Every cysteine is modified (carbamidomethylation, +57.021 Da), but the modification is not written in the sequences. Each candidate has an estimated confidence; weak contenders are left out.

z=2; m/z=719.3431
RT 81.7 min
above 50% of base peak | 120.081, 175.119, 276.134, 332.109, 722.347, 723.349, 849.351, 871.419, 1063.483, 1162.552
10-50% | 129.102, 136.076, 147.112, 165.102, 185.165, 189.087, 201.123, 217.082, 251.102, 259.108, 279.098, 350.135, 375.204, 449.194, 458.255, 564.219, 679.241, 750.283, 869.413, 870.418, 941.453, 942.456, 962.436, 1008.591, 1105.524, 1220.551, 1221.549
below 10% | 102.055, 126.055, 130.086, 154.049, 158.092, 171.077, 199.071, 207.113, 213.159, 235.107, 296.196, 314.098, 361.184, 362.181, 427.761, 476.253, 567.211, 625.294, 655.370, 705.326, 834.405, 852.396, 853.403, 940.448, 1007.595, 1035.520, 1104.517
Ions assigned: 175.119 is y1 +R | 449.194 is y3 +NC | 564.219 is y4 +D | 679.241 is y5 +D | 750.283 is y6 +A | 849.351 is y7 +V | 962.436 is y8 +I | 1063.483 is y9 +T | 1162.552 is y10 +V | 276.134 is b2 +FQ | 375.204 is b3 +V | 476.253 is b4 +T | 158.092 is y1-NH3 | 259.108 is b2-NH3 | 185.165 is internal IV-CO | 201.123 is internal VT | 213.159 is internal IV | 120.081 is imm. F
Candidate peptides:
#1 FQVTIVADDNCR	0.99
Calculated mass: 1436.6718 Da; Mass error: -0.1 ppm; Bond coverage: 9 of 11; Protein: Popeye domain-containing protein 1 (Popdc1, Q9ES83); Neutral mass: 1436.672 Da; Stretches of unproven order: F1-Q2, N10-C11

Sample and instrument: This one is from Mus musculus. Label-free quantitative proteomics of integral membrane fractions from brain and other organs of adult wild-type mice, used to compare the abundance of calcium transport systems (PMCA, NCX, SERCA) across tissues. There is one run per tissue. Sample details: genotype: wild type; material: heart; extract: integral membrane fraction (carbonate-extracted); time: adult. The protein sample was treated with trypsin for digestion.